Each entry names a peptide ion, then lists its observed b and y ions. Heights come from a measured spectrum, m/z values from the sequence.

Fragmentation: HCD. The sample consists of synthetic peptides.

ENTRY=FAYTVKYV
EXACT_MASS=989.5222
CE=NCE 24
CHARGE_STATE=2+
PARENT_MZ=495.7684
> 118.086 100 "y1"
> 219.113 689 "b2"
> 281.150 110 "y2"
> 382.176 90 "b3"
> 386.716 200 "y6 2+"
> 409.245 170 "y3"
> 483.224 50 "b4"
> 508.313 170 "y4"
> 582.292 40 "b5"
> 609.361 360 "y5"
> 710.387 30 "b6"
> 772.424 999 "y6"
> 843.461 240 "y7"
> 873.451 120 "b7"

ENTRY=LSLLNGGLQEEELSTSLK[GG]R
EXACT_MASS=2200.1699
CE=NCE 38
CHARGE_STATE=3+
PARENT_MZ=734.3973
> 175.119 280 "y1"
> 201.123 280 "b2"
> 314.207 100 "b3"
> 417.257 140 "y2"
> 427.292 30 "b4"
> 524.293 40 "y8 2+"
> 530.341 150 "y3"
> 541.334 30 "b5"
> 617.373 400 "y4"
> 655.377 50 "b7"
> 718.421 440 "y5"
> 768.461 30 "b8"
> 805.453 999 "y6"
> 896.520 20 "b9"
> 918.537 410 "y7"
> 1025.563 20 "b10"
> 1047.579 270 "y8"
> 1154.605 10 "b11"
> 1176.622 210 "y9"
> 1305.664 190 "y10"
> 1433.723 80 "y11"
> 1546.807 10 "y12"
> 1603.829 10 "y13"
> 1660.850 10 "y14"

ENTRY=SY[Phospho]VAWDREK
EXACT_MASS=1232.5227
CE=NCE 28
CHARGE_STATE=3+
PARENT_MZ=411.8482
> 147.113 799 "y1"
> 331.069 999 "b2"
> 367.185 450 "y5 2+"
> 402.704 519 "y6 2+"
> 430.137 310 "b3"
> 432.257 370 "y3"
> 452.238 559 "y7 2+"
> 547.283 589 "y4"
> 573.753 350 "y8 2+"
> 733.363 699 "y5"
> 804.400 609 "y6"

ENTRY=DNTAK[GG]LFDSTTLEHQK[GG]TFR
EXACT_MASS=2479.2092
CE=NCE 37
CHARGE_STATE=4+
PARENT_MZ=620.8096
> 175.119 589 "y1"
> 230.077 599 "b2"
> 322.187 170 "y2"
> 331.125 260 "b3"
> 423.235 380 "y3"
> 465.749 500 "y6 2+"
> 530.270 200 "y7 2+"
> 586.812 490 "y8 2+"
> 637.336 599 "y9 2+"
> 665.373 599 "y4"
> 687.860 270 "y10 2+"
> 720.350 180 "b17 3+"
> 731.376 470 "y11 2+"
> 757.384 170 "b6"
> 788.889 410 "y12 2+"
> 793.432 859 "y5"
> 862.424 220 "y13 2+"
> 918.966 150 "y14 2+"
> 930.490 999 "y6"
> 1059.533 999 "y7"
> 1172.617 370 "y8"
> 1273.665 240 "y9"

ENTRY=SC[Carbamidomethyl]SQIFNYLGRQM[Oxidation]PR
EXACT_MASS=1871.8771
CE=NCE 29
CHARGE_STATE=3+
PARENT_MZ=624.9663
> 175.119 10 "y1"
> 248.070 290 "b2"
> 272.172 10 "y2"
> 335.102 30 "b3"
> 380.698 20 "y6 2+"
> 437.240 20 "y7 2+"
> 463.161 40 "b4"
> 518.771 20 "y8 2+"
> 575.793 90 "y9 2+"
> 649.327 450 "y10 2+"
> 705.869 360 "y11 2+"
> 769.898 240 "y12 2+"
> 813.414 999 "y13 2+"
> 893.430 20 "y14 2+"

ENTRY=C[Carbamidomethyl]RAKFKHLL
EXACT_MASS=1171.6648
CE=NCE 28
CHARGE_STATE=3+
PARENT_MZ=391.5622
> 132.102 410 "y1"
> 245.186 200 "y2"
> 258.639 90 "b4 2+"
> 317.139 170 "b2"
> 329.208 110 "y5 2+"
> 332.173 90 "b5 2+"
> 382.245 160 "y3"
> 388.176 130 "b3"
> 396.221 220 "b6 2+"
> 464.750 999 "b7 2+"
> 510.340 120 "y4"
> 516.271 290 "b4"
> 521.292 959 "b8 2+"
> 657.408 110 "y5"
> 663.340 120 "b5"
> 791.435 450 "b6"